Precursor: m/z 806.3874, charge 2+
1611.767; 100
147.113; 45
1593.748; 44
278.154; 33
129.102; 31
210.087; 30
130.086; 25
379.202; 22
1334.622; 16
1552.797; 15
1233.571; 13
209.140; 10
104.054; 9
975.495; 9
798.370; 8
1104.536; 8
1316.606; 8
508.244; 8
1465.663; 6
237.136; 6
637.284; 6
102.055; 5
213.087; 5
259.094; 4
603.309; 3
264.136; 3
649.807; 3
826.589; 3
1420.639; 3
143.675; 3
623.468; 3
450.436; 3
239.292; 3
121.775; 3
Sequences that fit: {"QYDRLGLEEETMK": 0.99}
Bond coverage: 6 of 12
Protein match: HPr kinase/phosphorylase (hprK, O34483)
Protein's organism: Bacillus subtilis
Neutral mass: 1610.760 Da
Fragment ions: 147.113 y1, 278.154 y2, 379.202 y3, 508.244 y4, 637.284 y5, 603.309 y10(2+), 975.495 b8, 1104.536 b9, 1233.571 b10, 1334.622 b11, 1465.663 b12, 129.102 y1-H2O, 130.086 y1-NH3, 1316.606 b11-H2O, 264.136 a2, 1611.767 precursor, 259.094 int EE, 102.055 Imm-E, 104.054 Imm-M

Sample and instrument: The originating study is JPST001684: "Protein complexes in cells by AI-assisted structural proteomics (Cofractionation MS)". Sample organism: Bacillus subtilis subsp. subtilis str. 168. Sample details: strain: 168. Protease: trypsin. Mass spectrometer used: Q Exactive.